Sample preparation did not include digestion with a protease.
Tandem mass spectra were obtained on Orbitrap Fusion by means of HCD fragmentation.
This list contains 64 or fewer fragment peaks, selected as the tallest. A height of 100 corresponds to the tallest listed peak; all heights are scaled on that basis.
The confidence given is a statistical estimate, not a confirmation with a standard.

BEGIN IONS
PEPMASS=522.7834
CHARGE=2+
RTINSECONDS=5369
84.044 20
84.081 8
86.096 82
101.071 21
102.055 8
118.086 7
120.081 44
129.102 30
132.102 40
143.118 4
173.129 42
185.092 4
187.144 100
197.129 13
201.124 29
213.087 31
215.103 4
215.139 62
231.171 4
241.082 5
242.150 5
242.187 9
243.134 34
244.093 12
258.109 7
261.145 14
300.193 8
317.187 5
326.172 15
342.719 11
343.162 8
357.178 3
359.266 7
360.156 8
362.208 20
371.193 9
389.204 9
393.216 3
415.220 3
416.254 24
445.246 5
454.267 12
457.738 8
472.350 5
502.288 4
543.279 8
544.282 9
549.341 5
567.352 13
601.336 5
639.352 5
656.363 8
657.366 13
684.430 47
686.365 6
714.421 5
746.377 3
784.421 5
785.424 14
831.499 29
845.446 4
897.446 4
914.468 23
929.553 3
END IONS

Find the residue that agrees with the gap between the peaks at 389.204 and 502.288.
A difference of 113.084 is observed; it matches leucine or isoleucine (L/I), residue mass 113.084.

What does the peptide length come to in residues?
A total of 9 residues.

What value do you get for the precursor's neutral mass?
The value is 1043.552 Da, the product of (m/z − 1.00728) and 2.

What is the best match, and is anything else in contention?
SLVDQIQEL
Confidence in the match: 99%
Close rivals: n/a

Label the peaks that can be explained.
mz,ion
86.096,imm L/I
173.129,a2
132.102,y1
243.134,y2-H2O
201.124,b2
101.071,imm Q
84.044,imm E-H2O
261.145,y2
371.193,y3-H2O
389.204,y3
300.193,b3
343.162,internal VDQ
102.055,imm E
543.279,b5
656.363,b6
784.421,b7
502.288,y4
415.220,b4
357.178,internal DQI
Likely also present: TLFPDIKIV (2+, m/z 523.32): y1 118.086, b2 215.139, y2 231.171, y3 359.266, b3 362.208, y4 472.350, y6 684.430, y7 831.499